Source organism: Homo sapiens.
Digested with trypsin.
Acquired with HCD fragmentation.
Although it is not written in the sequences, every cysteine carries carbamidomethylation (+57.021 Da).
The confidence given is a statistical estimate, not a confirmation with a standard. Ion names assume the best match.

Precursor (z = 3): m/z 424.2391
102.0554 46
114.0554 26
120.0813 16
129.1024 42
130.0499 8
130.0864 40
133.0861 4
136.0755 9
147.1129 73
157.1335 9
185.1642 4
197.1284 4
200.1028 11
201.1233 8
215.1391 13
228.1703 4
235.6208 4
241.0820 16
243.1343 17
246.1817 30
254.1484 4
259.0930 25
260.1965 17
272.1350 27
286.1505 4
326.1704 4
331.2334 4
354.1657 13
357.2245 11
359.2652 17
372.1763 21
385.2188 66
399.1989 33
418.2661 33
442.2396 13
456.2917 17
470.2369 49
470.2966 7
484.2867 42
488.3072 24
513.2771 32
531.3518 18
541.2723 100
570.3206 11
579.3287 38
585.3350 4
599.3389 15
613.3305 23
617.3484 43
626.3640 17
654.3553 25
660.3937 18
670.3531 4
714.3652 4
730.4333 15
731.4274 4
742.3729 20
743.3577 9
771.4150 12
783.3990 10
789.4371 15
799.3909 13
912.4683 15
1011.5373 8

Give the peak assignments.
102.06 (imm E), 114.06 (b1), 129.10 (y1-H2O), 130.09 (y1-NH3), 147.11 (y1), 200.10 (b3^2+), 215.14 (internal-LE-CO), 228.17 (y2-H2O), 235.62 (b4^2+), 241.08 (internal-EE-H2O), 243.13 (internal-LE), 246.18 (y2), 259.09 (internal-EE), 286.15 (internal-ER), 354.17 (internal-LEE-H2O), 359.27 (y3), 372.18 (internal-LEE), 399.20 (b3), 442.24 (a4), 470.24 (b4), 470.30 (y4-H2O), 488.31 (y4), 513.28 (a5), 541.27 (b5), 570.32 (y10-H2O^2+), 579.33 (y10^2+), 599.34 (y5-H2O), 617.35 (y5), 626.36 (a6), 654.36 (b6), 730.43 (y6), 783.40 (b7)

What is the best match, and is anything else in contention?
- [+42.0106]-AERAALEELVK (prob. 99%)

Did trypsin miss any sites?
1, C-terminal to R3.

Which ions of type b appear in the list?
b1, b3, b4, b5, b6 and b7.

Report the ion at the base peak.
The annotation at m/z 541.2723 is b5, which stands for the first 5 residues (AERAA), charge 1+.

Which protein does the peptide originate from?
Histidine--tRNA ligase, cytoplasmic (HARS1, P12081), residues 2 to 12.